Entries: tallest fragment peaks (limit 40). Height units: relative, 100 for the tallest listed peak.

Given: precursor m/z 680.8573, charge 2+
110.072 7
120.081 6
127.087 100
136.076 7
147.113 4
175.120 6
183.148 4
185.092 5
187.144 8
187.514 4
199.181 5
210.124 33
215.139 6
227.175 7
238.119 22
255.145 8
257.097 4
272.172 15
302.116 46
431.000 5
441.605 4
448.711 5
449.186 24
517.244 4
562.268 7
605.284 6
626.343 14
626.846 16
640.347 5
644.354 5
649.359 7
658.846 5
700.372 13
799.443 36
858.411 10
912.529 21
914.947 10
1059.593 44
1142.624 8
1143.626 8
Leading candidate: (+57.02)-PM(+15.99)FIVNTNVPR, leaning, 75%; alternatively (+57.02)-P(+15.99)MFIVNTNVPR, doubtful, 15%; alternatively another sequence or form, doubtful, 10%
Same sequence; the site is what is uncertain.
Organism: Mus musculus | Precursor neutral mass: 1359.700 Da
Fragment matches (first sequence):
175.120 y1 +R
272.172 y2 +P
700.372 y6
799.443 y7 +V
912.529 y8 +I
1059.593 y9 +F
302.116 b2 +(+57.02)-PM(+15.99)
449.186 b3 +F
562.268 b4 +I
255.145 y2-NH3
1142.624 y10-CH4SO
238.119 b2-CH4SO
858.411 b7-H2O
127.087 a1
120.081 F immonium
1143.626 y10-CH4SO isotope

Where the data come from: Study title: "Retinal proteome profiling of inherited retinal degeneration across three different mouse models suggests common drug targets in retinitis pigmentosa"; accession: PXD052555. Sample from Mus musculus. Conditions of this sample: material: retina; genotype: wild type; health: healthy; time: postnatal day 38; setting: dark rearing to postnatal day 28, then cyclic light rearing for 9 days; sex: male. Digestion enzyme: trypsin. Setup: Q Exactive, HCD.